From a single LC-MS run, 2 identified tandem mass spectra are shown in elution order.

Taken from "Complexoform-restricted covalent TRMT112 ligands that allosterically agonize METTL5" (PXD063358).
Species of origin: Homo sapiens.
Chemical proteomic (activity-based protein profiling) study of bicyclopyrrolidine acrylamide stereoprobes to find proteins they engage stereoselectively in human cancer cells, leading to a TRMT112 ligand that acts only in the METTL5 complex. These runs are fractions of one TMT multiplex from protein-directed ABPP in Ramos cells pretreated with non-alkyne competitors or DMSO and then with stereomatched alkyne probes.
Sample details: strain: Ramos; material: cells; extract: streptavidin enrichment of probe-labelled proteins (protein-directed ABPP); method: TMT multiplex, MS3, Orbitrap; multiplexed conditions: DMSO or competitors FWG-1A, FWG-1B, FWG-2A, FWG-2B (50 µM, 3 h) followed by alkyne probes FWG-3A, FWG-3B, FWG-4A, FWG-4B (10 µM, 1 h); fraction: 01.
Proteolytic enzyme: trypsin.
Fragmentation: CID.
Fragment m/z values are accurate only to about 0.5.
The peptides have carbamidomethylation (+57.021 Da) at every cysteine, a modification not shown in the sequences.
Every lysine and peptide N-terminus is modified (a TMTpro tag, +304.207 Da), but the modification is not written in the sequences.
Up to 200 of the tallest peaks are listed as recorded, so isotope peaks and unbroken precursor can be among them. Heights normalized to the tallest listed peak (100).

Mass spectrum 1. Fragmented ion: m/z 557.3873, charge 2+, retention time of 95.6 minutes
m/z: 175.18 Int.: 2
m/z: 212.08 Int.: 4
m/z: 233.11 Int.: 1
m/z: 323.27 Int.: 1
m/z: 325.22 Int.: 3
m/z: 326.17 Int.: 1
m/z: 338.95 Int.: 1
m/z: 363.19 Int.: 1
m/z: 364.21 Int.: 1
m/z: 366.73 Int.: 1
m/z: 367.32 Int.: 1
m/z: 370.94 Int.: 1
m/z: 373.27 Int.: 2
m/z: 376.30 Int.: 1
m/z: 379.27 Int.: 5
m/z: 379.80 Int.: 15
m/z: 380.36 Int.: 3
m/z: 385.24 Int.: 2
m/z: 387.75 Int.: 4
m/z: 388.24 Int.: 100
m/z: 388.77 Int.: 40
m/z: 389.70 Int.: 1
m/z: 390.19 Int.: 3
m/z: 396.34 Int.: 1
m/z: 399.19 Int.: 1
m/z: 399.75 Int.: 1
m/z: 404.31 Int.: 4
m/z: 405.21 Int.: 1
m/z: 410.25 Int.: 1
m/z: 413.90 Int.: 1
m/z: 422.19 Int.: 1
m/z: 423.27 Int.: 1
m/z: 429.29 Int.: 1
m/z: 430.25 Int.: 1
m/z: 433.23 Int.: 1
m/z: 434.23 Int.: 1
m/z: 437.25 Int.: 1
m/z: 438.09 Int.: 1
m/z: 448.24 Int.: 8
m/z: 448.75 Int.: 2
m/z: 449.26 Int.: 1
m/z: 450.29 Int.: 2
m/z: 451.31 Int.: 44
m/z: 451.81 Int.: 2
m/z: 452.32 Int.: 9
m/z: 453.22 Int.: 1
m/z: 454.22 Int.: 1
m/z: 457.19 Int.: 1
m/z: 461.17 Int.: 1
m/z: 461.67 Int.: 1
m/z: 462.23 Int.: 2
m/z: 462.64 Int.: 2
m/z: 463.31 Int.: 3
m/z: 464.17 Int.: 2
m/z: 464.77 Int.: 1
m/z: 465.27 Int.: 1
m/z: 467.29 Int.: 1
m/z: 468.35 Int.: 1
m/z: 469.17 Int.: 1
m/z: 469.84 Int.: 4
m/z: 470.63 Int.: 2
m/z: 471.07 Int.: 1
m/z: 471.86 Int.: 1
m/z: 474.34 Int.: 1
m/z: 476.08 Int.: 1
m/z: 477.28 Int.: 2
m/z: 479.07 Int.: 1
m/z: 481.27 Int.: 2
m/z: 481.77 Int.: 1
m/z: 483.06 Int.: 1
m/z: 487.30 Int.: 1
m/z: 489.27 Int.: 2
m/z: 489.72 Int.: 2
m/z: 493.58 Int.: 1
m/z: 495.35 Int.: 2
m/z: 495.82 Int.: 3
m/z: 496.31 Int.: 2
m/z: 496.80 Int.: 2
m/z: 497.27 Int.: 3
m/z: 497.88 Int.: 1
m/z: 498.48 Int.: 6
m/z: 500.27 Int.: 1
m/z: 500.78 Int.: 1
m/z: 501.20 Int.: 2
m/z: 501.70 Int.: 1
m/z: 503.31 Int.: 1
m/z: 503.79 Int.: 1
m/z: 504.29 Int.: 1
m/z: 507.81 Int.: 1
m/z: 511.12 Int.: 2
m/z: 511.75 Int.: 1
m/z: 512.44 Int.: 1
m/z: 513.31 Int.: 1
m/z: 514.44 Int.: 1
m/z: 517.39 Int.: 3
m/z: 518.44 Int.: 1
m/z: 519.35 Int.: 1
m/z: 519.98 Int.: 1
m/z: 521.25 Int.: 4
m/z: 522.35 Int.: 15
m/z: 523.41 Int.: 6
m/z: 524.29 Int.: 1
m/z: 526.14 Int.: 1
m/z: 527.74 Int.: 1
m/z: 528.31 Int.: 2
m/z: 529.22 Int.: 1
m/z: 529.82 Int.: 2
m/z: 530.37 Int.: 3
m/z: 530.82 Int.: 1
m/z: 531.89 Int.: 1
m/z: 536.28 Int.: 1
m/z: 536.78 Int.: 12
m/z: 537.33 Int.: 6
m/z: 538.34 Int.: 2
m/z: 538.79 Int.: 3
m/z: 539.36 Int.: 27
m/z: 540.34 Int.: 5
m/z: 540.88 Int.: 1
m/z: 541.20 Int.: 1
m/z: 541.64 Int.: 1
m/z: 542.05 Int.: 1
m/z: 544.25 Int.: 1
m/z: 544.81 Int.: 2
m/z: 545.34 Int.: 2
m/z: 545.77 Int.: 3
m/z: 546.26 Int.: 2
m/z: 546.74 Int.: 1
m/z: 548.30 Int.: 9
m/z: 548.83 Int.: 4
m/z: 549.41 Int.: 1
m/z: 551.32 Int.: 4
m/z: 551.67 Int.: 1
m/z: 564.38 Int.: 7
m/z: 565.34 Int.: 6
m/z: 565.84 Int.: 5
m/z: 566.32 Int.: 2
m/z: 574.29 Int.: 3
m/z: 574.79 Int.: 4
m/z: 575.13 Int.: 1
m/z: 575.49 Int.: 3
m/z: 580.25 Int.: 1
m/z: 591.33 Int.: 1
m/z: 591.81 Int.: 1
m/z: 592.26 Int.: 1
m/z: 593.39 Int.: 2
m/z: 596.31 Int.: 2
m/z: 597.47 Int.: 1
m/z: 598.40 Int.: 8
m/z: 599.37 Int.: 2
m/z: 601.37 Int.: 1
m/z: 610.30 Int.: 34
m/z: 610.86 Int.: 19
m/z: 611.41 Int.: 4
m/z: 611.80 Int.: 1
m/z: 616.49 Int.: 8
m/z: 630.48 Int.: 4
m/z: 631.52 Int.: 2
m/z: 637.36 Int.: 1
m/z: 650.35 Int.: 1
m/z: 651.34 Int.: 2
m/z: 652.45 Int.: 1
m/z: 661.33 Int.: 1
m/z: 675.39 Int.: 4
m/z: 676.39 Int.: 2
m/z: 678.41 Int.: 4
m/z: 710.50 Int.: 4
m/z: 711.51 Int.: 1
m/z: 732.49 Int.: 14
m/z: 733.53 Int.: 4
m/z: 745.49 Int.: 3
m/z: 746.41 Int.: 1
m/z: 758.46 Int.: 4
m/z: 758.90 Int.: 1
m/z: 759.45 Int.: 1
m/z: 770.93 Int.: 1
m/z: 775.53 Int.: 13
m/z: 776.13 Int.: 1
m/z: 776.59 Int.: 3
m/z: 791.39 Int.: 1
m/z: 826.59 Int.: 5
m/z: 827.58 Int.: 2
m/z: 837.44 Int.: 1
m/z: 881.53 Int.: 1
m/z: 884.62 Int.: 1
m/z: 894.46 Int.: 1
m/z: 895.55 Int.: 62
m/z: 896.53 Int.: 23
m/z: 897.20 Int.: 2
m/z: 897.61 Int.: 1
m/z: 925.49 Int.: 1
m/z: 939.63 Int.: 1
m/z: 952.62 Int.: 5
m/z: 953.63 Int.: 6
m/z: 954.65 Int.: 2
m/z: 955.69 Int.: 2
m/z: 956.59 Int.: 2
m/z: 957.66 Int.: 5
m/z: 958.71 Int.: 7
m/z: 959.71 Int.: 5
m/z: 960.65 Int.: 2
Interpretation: VLVPLLR
Match probability: 85%
Also possible: none
Share of listed intensity explained: 7%; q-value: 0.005
Peak labels: 404.31 -> b1+ | 405.21 -> b1+ isotope | 481.27 -> y4-NH3+ | 498.48 -> y4+ | 517.39 -> b2+ | 518.44 -> b2+ isotope | 548.30 -> precursor-H2O++ | 598.40 -> b3-H2O+ | 599.37 -> b3-H2O+ isotope | 616.49 -> b3+ | 710.50 -> y6+ | 711.51 -> y6+ isotope | 826.59 -> b5+ | 827.58 -> b5+ isotope

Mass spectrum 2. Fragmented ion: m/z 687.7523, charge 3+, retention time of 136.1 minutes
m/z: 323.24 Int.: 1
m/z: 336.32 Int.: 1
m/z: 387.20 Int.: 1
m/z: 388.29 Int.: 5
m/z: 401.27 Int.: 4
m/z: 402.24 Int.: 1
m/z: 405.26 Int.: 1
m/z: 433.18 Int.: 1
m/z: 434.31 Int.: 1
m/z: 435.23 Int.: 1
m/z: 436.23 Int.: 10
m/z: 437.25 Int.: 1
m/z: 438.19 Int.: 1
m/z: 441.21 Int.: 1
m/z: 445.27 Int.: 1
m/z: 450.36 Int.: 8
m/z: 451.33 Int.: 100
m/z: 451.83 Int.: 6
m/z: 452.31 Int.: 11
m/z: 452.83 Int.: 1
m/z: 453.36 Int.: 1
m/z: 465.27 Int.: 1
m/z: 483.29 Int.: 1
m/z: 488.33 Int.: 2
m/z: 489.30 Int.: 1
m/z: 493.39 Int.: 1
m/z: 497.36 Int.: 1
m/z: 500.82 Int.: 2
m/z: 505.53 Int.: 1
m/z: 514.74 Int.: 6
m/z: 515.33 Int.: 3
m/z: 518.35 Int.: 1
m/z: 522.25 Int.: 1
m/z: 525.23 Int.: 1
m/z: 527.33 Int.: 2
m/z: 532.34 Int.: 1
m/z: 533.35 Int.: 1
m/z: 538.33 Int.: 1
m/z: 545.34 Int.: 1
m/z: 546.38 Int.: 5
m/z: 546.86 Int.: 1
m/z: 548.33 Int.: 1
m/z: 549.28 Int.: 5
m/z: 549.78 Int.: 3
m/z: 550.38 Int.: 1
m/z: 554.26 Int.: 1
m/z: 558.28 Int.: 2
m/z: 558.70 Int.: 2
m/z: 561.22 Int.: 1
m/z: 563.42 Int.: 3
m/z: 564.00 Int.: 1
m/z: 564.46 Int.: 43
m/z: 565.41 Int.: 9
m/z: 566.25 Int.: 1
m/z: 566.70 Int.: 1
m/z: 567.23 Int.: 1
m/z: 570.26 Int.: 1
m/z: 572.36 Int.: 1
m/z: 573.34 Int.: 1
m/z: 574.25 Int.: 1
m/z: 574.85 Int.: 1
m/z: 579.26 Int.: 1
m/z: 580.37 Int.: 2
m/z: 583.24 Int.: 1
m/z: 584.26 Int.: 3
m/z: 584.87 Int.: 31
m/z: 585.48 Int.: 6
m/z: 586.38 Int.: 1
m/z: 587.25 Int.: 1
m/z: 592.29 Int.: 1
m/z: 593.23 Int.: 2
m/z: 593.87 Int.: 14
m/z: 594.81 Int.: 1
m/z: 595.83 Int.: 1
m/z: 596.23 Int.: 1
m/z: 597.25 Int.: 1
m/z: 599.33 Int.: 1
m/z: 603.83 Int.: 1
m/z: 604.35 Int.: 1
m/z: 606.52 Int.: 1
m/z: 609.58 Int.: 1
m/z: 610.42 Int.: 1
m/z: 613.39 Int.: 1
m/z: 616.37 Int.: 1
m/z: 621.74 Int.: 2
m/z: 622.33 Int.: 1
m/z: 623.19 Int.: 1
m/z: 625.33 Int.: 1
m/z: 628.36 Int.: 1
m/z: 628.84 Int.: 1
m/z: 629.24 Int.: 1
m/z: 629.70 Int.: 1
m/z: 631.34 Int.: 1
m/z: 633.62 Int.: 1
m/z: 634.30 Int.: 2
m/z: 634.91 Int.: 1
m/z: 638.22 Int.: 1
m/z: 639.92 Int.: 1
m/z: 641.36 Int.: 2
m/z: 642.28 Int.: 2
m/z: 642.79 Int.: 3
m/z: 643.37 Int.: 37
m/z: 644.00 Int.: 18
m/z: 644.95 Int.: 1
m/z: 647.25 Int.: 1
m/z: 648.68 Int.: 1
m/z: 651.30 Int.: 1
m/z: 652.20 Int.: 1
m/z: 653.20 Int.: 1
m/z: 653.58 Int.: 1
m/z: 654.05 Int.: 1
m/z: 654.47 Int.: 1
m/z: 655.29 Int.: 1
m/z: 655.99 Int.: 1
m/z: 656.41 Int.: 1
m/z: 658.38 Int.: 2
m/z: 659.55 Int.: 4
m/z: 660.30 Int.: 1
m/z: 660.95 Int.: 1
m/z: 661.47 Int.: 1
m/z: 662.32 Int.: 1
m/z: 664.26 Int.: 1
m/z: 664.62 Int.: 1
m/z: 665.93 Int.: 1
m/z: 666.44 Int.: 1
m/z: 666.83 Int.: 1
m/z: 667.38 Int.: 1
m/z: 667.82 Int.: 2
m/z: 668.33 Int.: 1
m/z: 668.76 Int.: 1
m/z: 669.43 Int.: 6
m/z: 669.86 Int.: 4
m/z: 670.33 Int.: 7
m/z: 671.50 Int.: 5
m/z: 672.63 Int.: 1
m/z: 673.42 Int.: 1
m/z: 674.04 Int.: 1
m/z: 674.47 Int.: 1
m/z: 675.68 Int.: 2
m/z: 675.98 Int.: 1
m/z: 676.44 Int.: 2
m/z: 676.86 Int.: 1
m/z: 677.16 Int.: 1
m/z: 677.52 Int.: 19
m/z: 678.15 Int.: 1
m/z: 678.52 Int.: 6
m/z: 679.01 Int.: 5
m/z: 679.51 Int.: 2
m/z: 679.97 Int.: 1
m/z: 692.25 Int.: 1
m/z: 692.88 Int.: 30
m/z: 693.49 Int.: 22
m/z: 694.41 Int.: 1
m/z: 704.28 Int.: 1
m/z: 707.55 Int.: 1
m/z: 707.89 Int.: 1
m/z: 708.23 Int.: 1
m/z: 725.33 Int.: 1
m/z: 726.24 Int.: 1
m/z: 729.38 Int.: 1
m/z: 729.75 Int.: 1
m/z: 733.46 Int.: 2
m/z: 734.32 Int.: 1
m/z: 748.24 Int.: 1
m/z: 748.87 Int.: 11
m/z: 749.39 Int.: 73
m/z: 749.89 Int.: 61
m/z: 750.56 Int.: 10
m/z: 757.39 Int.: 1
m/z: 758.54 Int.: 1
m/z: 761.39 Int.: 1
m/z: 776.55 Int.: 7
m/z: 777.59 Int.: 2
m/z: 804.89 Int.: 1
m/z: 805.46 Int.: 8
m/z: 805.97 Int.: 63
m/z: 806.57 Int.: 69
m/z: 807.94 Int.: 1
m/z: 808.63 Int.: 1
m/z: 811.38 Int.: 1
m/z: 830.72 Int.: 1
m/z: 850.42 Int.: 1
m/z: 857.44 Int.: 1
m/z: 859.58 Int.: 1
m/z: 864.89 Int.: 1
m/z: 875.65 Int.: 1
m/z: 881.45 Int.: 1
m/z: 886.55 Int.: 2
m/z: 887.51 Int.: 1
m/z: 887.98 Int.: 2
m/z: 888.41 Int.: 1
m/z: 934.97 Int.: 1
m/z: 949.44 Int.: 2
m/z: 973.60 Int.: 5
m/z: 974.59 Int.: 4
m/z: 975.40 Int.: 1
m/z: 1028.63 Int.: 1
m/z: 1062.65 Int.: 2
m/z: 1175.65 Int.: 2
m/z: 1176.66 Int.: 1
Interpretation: MPPPPGFSAVVLLK
Match probability: 99%
Also possible: none
Share of listed intensity explained: 50%; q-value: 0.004; Taxon: Homo sapiens
Peak labels: 436.23 -> b1+ | 437.25 -> b1+ isotope | 451.33 -> y1+ | 514.74 -> b7++ | 546.38 -> y2-H2O+ | 549.28 -> b8-H2O++ | 564.46 -> y2+ | 565.41 -> y2+ isotope | 584.87 -> b9-H2O++ | 593.87 -> b9++ | 643.37 -> b10++ | 677.52 -> y3+ | 692.88 -> b11++ | 749.39 -> b12++ | 776.55 -> y4+ | 777.59 -> y4+ isotope | 805.97 -> b13++